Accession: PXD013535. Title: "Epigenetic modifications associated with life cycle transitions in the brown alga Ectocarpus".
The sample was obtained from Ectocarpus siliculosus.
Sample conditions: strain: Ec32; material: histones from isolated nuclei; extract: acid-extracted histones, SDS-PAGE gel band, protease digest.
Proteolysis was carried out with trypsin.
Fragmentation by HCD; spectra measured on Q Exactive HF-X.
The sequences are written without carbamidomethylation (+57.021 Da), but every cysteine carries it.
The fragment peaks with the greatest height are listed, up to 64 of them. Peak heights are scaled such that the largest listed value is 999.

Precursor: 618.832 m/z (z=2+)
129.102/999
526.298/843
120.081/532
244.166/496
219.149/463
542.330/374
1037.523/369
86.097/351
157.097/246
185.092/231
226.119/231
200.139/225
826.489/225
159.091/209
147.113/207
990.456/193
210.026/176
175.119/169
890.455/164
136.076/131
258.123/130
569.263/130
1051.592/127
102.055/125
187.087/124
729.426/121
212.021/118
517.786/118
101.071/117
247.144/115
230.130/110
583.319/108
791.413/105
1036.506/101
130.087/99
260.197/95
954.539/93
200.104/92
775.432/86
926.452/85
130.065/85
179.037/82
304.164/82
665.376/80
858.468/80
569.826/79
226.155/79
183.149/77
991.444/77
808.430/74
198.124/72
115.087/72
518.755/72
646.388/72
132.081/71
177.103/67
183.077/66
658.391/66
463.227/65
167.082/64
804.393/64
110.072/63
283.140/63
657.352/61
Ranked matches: {"AKFDETLSGLR": 0.99}
Theoretical neutral mass: 1235.6510 Da
Matched intensity: 20%
Bond coverage: 6 of 10
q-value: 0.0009
Protein match: RHD3b, RHD3/Sey1 family GTPase involved in the ER-to-Golgi traffic (RHD3b, D7FSH8)
Location: 369-379
Taxon: Ectocarpus siliculosus
Order taken from the database: T6-L10
Peak labels:
| m/z | ion |
|---|---|
| 120.081 | immonium F |
| 1037.523 | y9 |
| 86.097 | immonium L/I |
| 200.139 | b2 |
| 175.119 | y1 |
| 890.455 | y8 |
| 102.055 | immonium E |
| 583.319 | y10^2 |
| 775.432 | y7 |
| 646.388 | y6 |